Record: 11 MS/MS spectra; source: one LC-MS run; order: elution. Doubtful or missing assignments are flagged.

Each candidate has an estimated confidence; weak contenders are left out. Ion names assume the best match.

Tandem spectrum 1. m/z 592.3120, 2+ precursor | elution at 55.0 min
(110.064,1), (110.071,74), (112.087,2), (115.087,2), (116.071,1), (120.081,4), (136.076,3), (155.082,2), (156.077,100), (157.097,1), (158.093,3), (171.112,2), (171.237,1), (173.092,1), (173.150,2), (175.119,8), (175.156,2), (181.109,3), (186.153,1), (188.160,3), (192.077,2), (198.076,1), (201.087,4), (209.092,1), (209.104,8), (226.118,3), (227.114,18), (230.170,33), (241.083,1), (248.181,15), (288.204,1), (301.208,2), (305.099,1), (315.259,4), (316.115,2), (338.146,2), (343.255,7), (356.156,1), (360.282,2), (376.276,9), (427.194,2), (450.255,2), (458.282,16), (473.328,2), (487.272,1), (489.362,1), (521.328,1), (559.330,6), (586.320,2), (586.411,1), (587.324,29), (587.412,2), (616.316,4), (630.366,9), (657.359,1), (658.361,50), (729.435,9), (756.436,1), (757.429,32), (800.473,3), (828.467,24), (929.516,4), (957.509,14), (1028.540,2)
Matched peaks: y1 +H at 156.077 | y2 +A at 227.114 | y3 +E at 356.156 | y4 +A at 427.194 | b1 +(+229.16)-L at 343.255 | b2 +D at 458.282 | b3 +E at 587.324 | b4 +A at 658.361 | b5 +V at 757.429 | b6 +A at 828.467 | b7 +E at 957.509 | b8 +A at 1028.540 | y2-H2O at 209.104 | y3-H2O at 338.146 | a1 at 315.259 | a3 at 559.330 | a4 at 630.366 | a5 at 729.435 | a6 at 800.473 | a7 at 929.516 | int. AV at 171.112 | int. EA-CO at 173.092 | int. EA at 201.087 | int. DEA at 316.115 | Imm-H at 110.071 | cleaved tag at 230.170
Sequence: (+229.16)-LDEAVAEAH (confidence 99%)
Modifications: a TMT 6/10/11-plex tag on the N-terminus
Share of listed intensity explained: 82%
Bonds covered: 8 of 8
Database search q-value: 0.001
Source protein: Adenosylhomocysteinase (AHCY, P23526)
Taxon: Homo sapiens

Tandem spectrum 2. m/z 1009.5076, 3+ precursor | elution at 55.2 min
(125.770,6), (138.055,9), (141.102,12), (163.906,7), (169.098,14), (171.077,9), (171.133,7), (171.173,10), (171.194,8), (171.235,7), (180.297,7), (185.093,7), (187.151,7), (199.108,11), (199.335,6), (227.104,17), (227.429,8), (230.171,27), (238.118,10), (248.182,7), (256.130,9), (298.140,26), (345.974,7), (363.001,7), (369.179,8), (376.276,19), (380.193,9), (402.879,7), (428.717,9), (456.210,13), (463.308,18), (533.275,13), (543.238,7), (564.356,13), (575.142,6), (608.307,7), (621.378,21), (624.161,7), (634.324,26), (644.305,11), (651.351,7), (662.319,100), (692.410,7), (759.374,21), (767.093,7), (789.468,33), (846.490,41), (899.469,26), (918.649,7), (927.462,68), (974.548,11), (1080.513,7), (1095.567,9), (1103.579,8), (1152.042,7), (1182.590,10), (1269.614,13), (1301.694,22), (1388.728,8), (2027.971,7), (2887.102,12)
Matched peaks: y1 +K(+229.16) at 376.276 | y2 +S at 463.308 | y3 +T at 564.356 | y4 +G at 621.378 | y5 +A at 692.410 | y6 +P at 789.468 | y7 +G at 846.490 | y8 +Q at 974.548 | y9 +E at 1103.579 | y11 +PT at 1301.694 | y11^2 at 651.351 | y12 +S at 1388.728 | b3 +(+229.16)-ESS at 533.275 | b4 +E at 662.319 | b5 +P at 759.374 | b7 +PA at 927.462 | b10 +PAS at 1182.590 | b11 +S at 1269.614 | b4-H2O at 644.305 | a4 at 634.324 | a7 at 899.469 | int. PA-CO at 141.102 | int. PA at 169.098 | int. SP at 185.093 | int. PT at 199.108 | int. EP at 227.104 | int. PAS-H2O at 238.118 | int. PAS at 256.130 | int. PEA at 298.140 | int. PEAA at 369.179 | int. PTEQ at 456.210 | cleaved tag at 230.171
Sequence: (+229.16)-ESSEPPAPASSPEAASPTEQGPAGTSK(+229.16) at M+1 (confidence 99%)
Modifications: a TMT 6/10/11-plex tag on the N-terminus and a TMT 6/10/11-plex tag on K27
Share of listed intensity explained: 75%
Bonds covered: 17 of 26
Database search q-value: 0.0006
Source protein: Ras-responsive element-binding protein 1 (RREB1, Q92766)
Taxon: Homo sapiens

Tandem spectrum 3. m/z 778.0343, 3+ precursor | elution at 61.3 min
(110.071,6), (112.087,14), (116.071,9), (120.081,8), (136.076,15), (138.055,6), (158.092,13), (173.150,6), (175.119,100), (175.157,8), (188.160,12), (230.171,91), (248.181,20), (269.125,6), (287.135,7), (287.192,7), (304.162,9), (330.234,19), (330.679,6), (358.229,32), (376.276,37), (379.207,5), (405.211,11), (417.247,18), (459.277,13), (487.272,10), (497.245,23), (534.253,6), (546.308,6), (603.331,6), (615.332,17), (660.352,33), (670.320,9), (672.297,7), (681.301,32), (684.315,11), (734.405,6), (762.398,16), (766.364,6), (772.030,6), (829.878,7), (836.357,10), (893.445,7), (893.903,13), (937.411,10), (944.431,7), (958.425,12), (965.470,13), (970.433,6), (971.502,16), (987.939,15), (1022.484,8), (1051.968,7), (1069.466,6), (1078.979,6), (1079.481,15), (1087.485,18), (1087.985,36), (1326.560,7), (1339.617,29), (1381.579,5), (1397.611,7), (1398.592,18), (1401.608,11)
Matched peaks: y1 +R at 175.119 | y2 +E at 304.162 | y3 +L at 417.247 | y7 at 965.470 | y11 at 1339.617 | y16^2 at 893.903 | y17^2 +S at 937.411 | y18^2 +T at 987.939 | b1 +(+229.16)-Q at 358.229 | b2 +T at 459.277 | b3 +S at 546.308 | b4 +G at 603.331 | b5 +G at 660.352 | y1-NH3 at 158.092 | y2-NH3 at 287.135 | a1 at 330.234 | precursor-H2O^3 at 772.030 | Imm-R-NH3 at 112.087 | Imm-Y at 136.076 | cleaved tag at 230.171
Sequence: (+229.16)-QTSGGPVDASSEYQQELER with a sodium ion in place of a proton (+21.982 Da) (unlocalised) (confidence 90%)
Source protein: ATP synthase peripheral stalk subunit F6, mitochondrial (ATP5PF, P18859)
Taxon: Homo sapiens

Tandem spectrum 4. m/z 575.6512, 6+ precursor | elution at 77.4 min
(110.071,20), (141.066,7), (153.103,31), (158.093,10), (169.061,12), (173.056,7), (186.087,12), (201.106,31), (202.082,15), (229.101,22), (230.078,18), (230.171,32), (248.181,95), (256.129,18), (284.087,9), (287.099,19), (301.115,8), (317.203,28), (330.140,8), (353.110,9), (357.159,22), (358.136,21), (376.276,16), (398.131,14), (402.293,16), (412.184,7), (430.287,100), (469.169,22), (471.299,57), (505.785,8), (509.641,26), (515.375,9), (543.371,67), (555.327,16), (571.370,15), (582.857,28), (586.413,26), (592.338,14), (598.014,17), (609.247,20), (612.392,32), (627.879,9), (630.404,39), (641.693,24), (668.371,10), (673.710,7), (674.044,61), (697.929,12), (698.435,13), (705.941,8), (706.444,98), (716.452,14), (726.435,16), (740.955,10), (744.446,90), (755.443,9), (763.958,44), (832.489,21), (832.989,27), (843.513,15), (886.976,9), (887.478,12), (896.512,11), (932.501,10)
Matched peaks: y11^2 at 755.443 | y13^3 +QH at 592.338 | b1 +(+229.16)-S at 317.203 | b2 +L at 430.287 | b3 +L at 543.371 | b4 +S at 630.404 | b5 +N at 744.446 | b6 +V at 843.513 | y1-NH3 at 158.093 | b4-H2O at 612.392 | b5-H2O at 726.435 | a2 at 402.293 | a3 at 515.375 | a5 at 716.452 | int. GDN at 287.099 | int. DNA at 301.115 | int. GDNA at 358.136 | Imm-H at 110.071 | cleaved tag at 230.171
Sequence: (+229.16)-SLLSNVEGDNAVPM(+15.99)QHNNRPTQPLK(+229.16)GR at M+2 (confidence 80%)

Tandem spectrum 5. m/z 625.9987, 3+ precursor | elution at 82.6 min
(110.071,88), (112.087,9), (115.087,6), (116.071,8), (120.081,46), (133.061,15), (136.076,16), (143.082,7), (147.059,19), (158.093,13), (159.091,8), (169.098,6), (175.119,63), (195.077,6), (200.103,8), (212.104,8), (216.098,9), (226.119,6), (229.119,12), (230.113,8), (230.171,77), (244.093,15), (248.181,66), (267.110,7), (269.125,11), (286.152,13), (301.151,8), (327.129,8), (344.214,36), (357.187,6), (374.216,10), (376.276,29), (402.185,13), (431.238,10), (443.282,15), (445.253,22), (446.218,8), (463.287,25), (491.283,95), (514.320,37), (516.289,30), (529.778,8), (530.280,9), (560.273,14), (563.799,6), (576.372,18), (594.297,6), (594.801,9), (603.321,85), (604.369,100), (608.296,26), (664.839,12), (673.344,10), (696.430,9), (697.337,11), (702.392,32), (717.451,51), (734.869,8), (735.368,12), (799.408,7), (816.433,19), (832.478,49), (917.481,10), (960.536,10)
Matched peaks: y1 +R at 175.119 | y4 +AGQ at 431.238 | y5 +E at 560.273 | y6 +H at 697.337 | b3 +[+229.1629]-AAA at 443.282 | b4 +A at 514.320 | y1-NH3 at 158.093 | y2-NH3 at 286.152 | Imm-H at 110.071 | Imm-R-NH3 at 112.087 | Imm-Y at 136.076 | cleaved tag at 230.171
Sequence: [+229.1629]-AAAALC[+71.0371]TLYHEAGQR at M+1 (confidence 70%)

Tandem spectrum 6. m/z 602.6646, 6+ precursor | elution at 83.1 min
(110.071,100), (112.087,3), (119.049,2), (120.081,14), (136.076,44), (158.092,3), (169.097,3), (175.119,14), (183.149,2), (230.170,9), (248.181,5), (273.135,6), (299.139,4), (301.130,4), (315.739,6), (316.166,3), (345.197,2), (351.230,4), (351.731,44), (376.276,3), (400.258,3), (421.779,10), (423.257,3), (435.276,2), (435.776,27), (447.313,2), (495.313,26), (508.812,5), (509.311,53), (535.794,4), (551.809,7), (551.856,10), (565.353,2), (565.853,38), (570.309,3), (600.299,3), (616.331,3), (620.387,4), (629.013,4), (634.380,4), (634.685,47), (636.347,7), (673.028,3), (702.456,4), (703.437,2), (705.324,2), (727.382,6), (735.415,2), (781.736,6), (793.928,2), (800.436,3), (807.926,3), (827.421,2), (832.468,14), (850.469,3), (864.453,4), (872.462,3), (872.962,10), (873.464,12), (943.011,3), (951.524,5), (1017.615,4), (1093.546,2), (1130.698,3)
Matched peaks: y1 +R at 175.119 | y6 at 636.347 | y7 +V at 735.415 | y8 +P at 832.468 | y10^2 +NR at 551.809 | y11^2 +E at 616.331 | y15^2 at 951.524 | y15^3 at 634.685 | y16^3 +D at 673.028 | y17^3 +Y at 727.382 | y18^3 +Y at 781.736 | y19^3 +H at 827.421 | b2 +(+229.16)-K(+229.16)D at 702.456 | b2^2 at 351.731 | b3^2 +P at 400.258 | b4^2 +A at 435.776 | b5 +F at 1017.615 | b5^2 at 509.311 | b6 +L at 1130.698 | b6^2 at 565.853 | b7^2 +H at 634.380 | b7^3 at 423.257 | b10^3 +YYD at 570.309 | y1-NH3 at 158.092 | y13-H2O^2 at 850.469 | y15-NH3^2 at 943.011 | int. PA at 169.097 | int. HY-CO at 273.135 | int. HY at 301.130 | int. PAF at 316.166 | int. PSK(+229.16)EE at 800.436 | Imm-H at 110.071 | Imm-R-NH3 at 112.087 | Imm-F at 120.081 | Imm-Y at 136.076 | cleaved tag at 230.170
Sequence: (+229.16)-K(+229.16)DPAFLHYYDPSK(+229.16)EENRPVGGFSLR at M+1 (confidence 99%)
Modifications: a TMT 6/10/11-plex tag on the N-terminus, a TMT 6/10/11-plex tag on K1 and a TMT 6/10/11-plex tag on K13
Share of listed intensity explained: 78%
Bonds covered: 15 of 24
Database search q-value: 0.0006
Source protein: Pleckstrin-2 (PLEK2, Q9NYT0)
Taxon: Homo sapiens

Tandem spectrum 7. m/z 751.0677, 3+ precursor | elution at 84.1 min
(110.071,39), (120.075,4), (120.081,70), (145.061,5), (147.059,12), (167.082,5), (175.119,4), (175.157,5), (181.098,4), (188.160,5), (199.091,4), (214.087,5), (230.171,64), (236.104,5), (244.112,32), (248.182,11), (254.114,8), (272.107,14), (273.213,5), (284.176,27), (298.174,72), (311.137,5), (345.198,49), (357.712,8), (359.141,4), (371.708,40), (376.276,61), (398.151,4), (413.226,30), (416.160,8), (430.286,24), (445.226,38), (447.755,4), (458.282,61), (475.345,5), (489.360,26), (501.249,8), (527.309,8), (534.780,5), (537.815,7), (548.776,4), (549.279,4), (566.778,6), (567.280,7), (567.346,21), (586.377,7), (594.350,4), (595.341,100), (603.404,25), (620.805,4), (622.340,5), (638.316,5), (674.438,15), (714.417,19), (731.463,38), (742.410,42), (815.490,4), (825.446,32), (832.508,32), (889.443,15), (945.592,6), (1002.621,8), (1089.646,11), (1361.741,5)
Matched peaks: y1 +K[+229.1629] at 376.276 | y2 +I at 489.360 | y3 +N at 603.404 | y4 +A at 674.438 | y5 +G at 731.463 | y6 +T at 832.508 | y7 +L at 945.592 | y8 +G at 1002.621 | y9 +S at 1089.646 | b1 +[+229.1629]-D at 345.198 | b2 +I at 458.282 | b3 +H at 595.341 | b3^2 at 298.174 | b4 +F at 742.410 | b4^2 at 371.708 | b5 +M[+15.9949] at 889.443 | b5^2 at 445.226 | y3-NH3 at 586.377 | y6-NH3 at 815.490 | b5-CH4SO at 825.446 | a2 at 430.286 | a3 at 567.346 | a4 at 714.417 | int. SG at 145.061 | int. PC[+71.0371]-CO at 244.112 | int. PC[+71.0371] at 272.107 | int. PC[+71.0371]S at 359.141 | int. PC[+71.0371]SG at 416.160 | Imm-H at 110.071 | Imm-F at 120.081 | cleaved tag at 230.171
Sequence: [+229.1629]-DIHFM[+15.9949]PC[+71.0371]SGLTGANIK[+229.1629] at M+2 (confidence 45%); else [+229.1629]-DIHFM[+15.9949]PC[+71.0371]SGLTGANLK[+229.1629] at M+2 (confidence 45%)
Mass alone cannot separate the I and L versions.

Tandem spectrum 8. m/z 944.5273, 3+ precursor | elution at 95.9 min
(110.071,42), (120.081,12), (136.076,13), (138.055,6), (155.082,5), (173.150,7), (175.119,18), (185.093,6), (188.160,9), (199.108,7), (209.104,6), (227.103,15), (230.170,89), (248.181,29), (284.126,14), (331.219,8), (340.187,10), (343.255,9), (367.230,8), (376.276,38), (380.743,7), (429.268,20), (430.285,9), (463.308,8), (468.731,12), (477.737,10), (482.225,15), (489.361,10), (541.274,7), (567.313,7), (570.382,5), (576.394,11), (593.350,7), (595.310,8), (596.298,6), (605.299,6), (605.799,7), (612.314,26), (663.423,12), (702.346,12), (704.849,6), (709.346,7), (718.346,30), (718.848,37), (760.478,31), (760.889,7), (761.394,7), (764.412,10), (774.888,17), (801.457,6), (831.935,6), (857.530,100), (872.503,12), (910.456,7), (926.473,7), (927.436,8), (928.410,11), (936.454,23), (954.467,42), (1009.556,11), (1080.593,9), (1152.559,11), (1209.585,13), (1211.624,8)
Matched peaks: y1 +K[+229.1629] at 376.276 | y2 +L at 489.361 | y3 +S at 576.394 | y4 +S at 663.423 | y5 +P at 760.478 | y5^2 at 380.743 | y6 +P at 857.530 | y6^2 at 429.268 | b1 +[+229.1629]-H at 367.230 | b2 +C[+71.0371] at 541.274 | b3 +A at 612.314 | b7 at 954.467 | b7^2 at 477.737 | b9 +PT at 1152.559 | b10 +G at 1209.585 | b10^2 at 605.299 | b12^2 +PE at 718.346 | b13^2 +I at 774.888 | b7-H2O at 936.454 | b7-H2O^2 at 468.731 | b10-H2O^2 at 596.298 | b12-H2O^2 at 709.346 | a7 at 926.473 | int. GP at 155.082 | int. PS at 185.093 | int. TP at 199.108 | int. PE at 227.103 | int. GPE at 284.126 | int. PEI at 340.187 | int. PTGPE at 482.225 | int. PTGPEI at 595.310 | Imm-H at 110.071 | cleaved tag at 230.170 | b10^2 isotope at 605.799 | b12^2 isotope at 718.848
Sequence: [+229.1629]-HC[+71.0371]APSGTPTGPEILAAAVPPSSLK[+229.1629] at M+1 (confidence 90%)
Source protein: 40S small subunit processome assembly factor 1 (FSAF1, Q8NDD1)
Taxon: Homo sapiens

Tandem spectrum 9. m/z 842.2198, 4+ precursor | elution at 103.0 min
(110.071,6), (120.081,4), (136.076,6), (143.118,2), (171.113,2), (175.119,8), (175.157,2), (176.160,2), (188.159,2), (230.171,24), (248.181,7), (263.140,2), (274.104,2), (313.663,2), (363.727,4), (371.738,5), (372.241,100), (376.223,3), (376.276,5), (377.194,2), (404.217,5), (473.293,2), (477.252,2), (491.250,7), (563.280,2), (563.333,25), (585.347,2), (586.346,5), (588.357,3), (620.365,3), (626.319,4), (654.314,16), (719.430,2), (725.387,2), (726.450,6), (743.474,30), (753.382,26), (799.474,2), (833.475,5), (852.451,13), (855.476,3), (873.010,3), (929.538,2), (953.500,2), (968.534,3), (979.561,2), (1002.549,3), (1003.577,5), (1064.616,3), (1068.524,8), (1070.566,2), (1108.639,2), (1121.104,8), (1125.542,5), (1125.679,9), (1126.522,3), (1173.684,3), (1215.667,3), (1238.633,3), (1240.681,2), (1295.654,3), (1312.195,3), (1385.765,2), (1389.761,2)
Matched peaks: y1 +R at 175.119 | y4 +PNK[+229.1629] at 743.474 | y4^2 at 372.241 | y6 +AD at 929.538 | y8^2 +PV at 563.333 | y9 +D at 1240.681 | y10^2 +K[+229.1629] at 799.474 | y11^2 +F at 873.010 | y13^2 +NV at 979.561 | y15^2 +GI at 1064.616 | b1 +[+229.1629]-C[+71.0371] at 404.217 | b2 +S at 491.250 | b3 +Y at 654.314 | b4 +V at 753.382 | b5 +V at 852.451 | b6 +T at 953.500 | b7 +N[+0.9840] at 1068.524 | b8 +G at 1125.542 | b9 +L at 1238.633 | b10 +G at 1295.654 | b16^2 at 1121.104 | b20^2 at 1312.195 | y4-NH3 at 726.450 | y4-NH3^2 at 363.727 | y8-NH3 at 1108.639 | a1 at 376.223 | a3 at 626.319 | a4 at 725.387 | int. GL-CO at 143.118 | int. GL at 171.113 | int. YV at 263.140 | int. TN[+0.9840]G at 274.104 | int. K[+229.1629]D at 473.293 | int. FK[+229.1629]D at 620.365 | int. VFK[+229.1629]D at 719.430 | Imm-F at 120.081 | Imm-Y at 136.076 | cleaved tag at 230.171
Sequence: [+229.1629]-C[+71.0371]SYVVTN[+0.9840]GLGINVFK[+229.1629]DPVADPNK[+229.1629]R (confidence 90%)
Source protein: Nicotinamide phosphoribosyltransferase (NAMPT, P43490)
Taxon: Homo sapiens

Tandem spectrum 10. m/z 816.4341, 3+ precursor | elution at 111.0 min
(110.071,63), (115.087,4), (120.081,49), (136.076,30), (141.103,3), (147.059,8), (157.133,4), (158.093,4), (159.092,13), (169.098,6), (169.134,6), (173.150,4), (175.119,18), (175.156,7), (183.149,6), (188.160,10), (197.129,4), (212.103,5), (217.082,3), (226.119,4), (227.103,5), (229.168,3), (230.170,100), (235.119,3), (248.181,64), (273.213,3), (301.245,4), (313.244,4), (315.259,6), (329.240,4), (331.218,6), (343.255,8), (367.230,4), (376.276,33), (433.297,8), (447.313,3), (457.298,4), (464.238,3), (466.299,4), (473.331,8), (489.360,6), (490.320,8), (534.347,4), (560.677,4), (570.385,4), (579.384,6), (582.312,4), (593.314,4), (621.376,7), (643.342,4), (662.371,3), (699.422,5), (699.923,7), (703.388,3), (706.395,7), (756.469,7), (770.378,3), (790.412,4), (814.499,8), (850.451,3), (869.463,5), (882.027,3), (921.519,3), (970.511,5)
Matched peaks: y1 +K(+229.16) at 376.276 | y2 +N at 490.320 | y5 +PNI at 814.499 | b3 +(+229.16)-AEY at 593.314 | b4 +L at 706.395 | b5 +Y at 869.463 | b6 +T at 970.511 | a1 at 273.213 | Imm-Y at 136.076 | Imm-W at 159.092 | cleaved tag at 230.170
Sequence: (+229.16)-AEYLYTWDTLM(+15.99)PNINK(+229.16) at M+1 (confidence 60%)

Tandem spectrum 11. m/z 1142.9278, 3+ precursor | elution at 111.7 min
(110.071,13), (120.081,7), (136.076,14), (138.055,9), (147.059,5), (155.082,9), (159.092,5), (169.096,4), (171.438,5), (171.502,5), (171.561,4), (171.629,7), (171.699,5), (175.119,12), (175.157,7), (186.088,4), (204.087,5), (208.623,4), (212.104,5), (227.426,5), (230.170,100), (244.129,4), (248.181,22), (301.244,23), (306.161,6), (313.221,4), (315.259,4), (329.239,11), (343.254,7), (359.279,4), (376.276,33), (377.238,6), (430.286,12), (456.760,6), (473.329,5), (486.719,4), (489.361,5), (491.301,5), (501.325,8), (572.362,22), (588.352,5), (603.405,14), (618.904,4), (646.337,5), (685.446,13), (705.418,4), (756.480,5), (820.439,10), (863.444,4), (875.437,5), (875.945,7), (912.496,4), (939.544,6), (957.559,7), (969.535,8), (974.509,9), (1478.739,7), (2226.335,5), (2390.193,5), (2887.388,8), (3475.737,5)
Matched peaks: y1 +K(+229.16) at 376.276 | y2 +L at 489.361 | y3 +N at 603.405 | y11 at 1478.739 | y13^2 +RN(+0.98) at 875.437 | b1 +(+229.16)-V at 329.239 | b2 +T at 430.286 | b3 +A at 501.325 | b4 +A at 572.362 | b5 +I at 685.446 | b6 +A at 756.480 | b8 +SN at 957.559 | b16^2 at 974.509 | b8-H2O at 939.544 | a1 at 301.244 | a3 at 473.329 | int. TAA at 244.129 | Imm-F at 120.081 | Imm-Y at 136.076 | Imm-W at 159.092 | cleaved tag at 230.170 | y13^2 isotope at 875.945
Sequence: (+229.16)-VTAAIASNIWAAYDRN(+0.98)GNQAFNEDNLK(+229.16) at M+1 (confidence 90%)
Modifications: a TMT 6/10/11-plex tag on the N-terminus, deamidation on N16 and a TMT 6/10/11-plex tag on K27
Share of listed intensity explained: 57%
Bonds covered: 12 of 26
Source protein: Ragulator complex protein LAMTOR2 (LAMTOR2, Q9Y2Q5)
Taxon: Homo sapiens

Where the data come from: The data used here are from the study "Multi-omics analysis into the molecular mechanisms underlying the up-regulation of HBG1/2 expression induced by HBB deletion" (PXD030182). This one is from Homo sapiens. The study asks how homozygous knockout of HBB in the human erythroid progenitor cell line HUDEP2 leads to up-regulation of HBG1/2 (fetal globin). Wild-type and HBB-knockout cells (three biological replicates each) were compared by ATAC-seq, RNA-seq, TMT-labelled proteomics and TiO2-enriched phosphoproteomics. The sample: strain: HUDEP2; material: cells; mixed conditions: wild type and HBB knockout. Cleavage enzyme: trypsin. Setup: LTQ Orbitrap, HCD.